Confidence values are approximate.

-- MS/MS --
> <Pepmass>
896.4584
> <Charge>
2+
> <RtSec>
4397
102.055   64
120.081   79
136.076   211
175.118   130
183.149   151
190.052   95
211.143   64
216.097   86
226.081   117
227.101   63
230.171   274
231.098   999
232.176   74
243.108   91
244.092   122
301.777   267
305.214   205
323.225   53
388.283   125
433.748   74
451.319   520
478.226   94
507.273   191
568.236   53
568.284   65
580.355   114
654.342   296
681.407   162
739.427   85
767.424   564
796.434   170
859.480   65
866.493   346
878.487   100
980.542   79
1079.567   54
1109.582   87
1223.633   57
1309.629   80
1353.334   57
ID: [+304.2071]-SDFIVNENQPLPD (99%)
Modifications: a TMTpro tag on the N-terminus | Calculated monoisotopic mass: 1790.9011 Da | Explained intensity: 56% | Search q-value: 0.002 | Stretches of unproven order: S1-D2, Q9-L11, P12-D13
Labelled peaks: 231.098 y2 +PD, 507.273 b2 +[+304.2071]-SD, 654.342 b3 +F, 767.424 b4 +I, 866.493 b5 +V, 980.542 b6 +N, 1109.582 b7 +E, 1223.633 b8 +N, 739.427 a4, 183.149 int. PL-CO, 211.143 int. PL, 216.097 int. NE-CO, 226.081 int. NE-H2O, 243.108 int. NQ, 244.092 int. NE, 102.055 Imm-E, 120.081 Imm-F, 305.214 cleaved tag

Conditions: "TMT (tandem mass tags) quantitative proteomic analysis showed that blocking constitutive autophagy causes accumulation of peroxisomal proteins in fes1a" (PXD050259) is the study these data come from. Organism(s): Arabidopsis thaliana. Protease for the digest: trypsin. Which instrument and fragmentation? Q Exactive HF and HCD.